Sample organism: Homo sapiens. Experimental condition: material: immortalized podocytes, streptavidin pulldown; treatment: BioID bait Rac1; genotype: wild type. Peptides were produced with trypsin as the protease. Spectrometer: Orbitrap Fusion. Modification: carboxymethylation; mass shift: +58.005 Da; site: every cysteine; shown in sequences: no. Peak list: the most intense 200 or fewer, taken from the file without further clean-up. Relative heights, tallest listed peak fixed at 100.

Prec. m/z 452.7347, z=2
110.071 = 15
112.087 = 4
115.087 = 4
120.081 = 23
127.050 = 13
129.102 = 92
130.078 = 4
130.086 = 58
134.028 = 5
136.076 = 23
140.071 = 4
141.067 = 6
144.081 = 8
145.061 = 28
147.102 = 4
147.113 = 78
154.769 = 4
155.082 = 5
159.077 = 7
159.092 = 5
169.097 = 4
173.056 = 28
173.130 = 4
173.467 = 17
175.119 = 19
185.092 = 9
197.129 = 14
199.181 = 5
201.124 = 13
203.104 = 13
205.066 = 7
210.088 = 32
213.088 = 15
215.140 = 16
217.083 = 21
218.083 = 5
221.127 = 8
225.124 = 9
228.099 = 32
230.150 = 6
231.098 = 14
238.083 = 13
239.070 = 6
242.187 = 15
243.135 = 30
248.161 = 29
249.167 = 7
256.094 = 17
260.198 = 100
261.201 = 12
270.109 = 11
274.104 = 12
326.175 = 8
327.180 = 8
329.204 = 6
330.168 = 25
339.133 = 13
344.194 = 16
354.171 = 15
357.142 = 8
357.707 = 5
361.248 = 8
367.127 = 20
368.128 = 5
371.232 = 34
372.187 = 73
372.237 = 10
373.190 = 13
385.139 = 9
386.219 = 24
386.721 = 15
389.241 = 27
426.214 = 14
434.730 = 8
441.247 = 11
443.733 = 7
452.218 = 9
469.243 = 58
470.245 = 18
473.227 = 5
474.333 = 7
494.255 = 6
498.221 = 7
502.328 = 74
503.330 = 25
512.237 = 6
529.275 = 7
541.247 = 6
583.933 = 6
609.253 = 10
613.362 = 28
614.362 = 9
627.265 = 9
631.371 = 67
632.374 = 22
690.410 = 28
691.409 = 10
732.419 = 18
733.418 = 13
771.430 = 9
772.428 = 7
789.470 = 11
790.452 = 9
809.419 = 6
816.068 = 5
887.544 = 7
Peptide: DGTELELK - confident
Formula: C38H65N9O16
Theoretical neutral mass: 903.4549 Da
Intensity explained: 47%
Bond coverage: 6 of 7
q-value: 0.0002
Protein match: Delta(14)-sterol reductase LBR (LBR, Q14739)
Observed mass: 903.455 Da
Residues the ladder does not order: D1-G2
Explained peaks: 129.10 y1-H2O, 130.09 y1-NH3, 145.06 a2, 147.11 y1, 173.06 b2, 242.19 y2-H2O, 256.09 b3-H2O, 260.20 y2, 261.20 y2 isotope, 274.10 b3, 357.71 y6-H2O^2+, 371.23 y3-H2O, 372.24 y3-H2O isotope, 385.14 b4-H2O, 386.22 y7-H2O^2+, 386.72 y7-H2O^2+ isotope, 389.24 y3, 443.73 parent-H2O^2+, 473.23 internal TELE, 498.22 b5-H2O, 502.33 y4, 503.33 y4 isotope, 613.36 y5-H2O, 614.36 y5-H2O isotope, 627.27 b6-H2O, 631.37 y5, 632.37 y5 isotope, 732.42 y6, 733.42 y6 isotope, 771.43 y7-H2O, 772.43 y7-H2O isotope